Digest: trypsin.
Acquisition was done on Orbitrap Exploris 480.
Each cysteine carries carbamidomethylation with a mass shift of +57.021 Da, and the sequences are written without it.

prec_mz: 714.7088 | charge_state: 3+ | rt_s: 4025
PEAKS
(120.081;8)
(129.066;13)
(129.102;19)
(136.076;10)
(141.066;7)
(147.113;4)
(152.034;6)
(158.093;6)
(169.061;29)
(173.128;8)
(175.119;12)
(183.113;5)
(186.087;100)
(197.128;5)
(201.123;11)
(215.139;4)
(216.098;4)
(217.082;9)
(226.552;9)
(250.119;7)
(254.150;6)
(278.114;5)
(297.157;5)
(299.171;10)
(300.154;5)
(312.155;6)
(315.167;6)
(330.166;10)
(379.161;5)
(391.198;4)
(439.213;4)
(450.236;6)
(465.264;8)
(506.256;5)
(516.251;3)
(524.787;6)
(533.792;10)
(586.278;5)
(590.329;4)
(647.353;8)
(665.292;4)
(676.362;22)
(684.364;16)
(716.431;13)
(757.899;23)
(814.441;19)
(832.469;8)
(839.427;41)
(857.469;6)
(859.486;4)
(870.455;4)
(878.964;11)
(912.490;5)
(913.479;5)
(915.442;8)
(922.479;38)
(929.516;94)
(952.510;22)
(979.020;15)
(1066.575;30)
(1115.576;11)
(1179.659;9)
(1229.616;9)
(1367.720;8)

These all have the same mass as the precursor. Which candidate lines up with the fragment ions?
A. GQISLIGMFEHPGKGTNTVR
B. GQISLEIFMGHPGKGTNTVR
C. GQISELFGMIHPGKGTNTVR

C, peptide GQISELFGMIHPGKGTNTVR. b and y ions matched to peaks: 13 for A, 14 for B and 18 for C.

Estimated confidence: secure, 99%
Peak labels: 120.081 [imm F] | 158.093 [a(2)] | 169.061 [b(2)-NH3] | 175.119 [y(1)] | 186.087 [b(2)] | 216.098 [TN internal] | 217.082 [SE internal] | 299.171 [b(3)] | 312.155 [ISE-H2O internal] | 330.166 [ISE internal] | 439.213 [GMIH internal] | 465.264 [y(9)++] | 524.787 [y(10)-H2O++] | 533.792 [y(10)++] | 590.329 [y(5)] | 647.353 [y(6)] | 684.364 [y(13)++] | 757.899 [y(14)++] | 814.441 [y(15)++] | 832.469 [y(8)] | 870.455 [y(16)-NH3++] | 878.964 [y(16)++] | 912.490 [y(9)-NH3] | 913.479 [y(17)-H2O++] | 922.479 [y(17)++] | 929.516 [y(9)] | 979.020 [y(18)++] | 1066.575 [y(10)] | 1179.659 [y(11)] | 1367.720 [y(13)]
Probable second peptide in the scan: VTNYLYGLTTER, charge 2, m/z 715.37; its peaks: 201.123 [b(2)] | 315.167 [b(3)] | 506.256 [y(4)] | 676.362 [y(6)] | 839.427 [y(7)] | 952.510 [y(8)] | 1115.576 [y(9)] | 1229.616 [y(10)]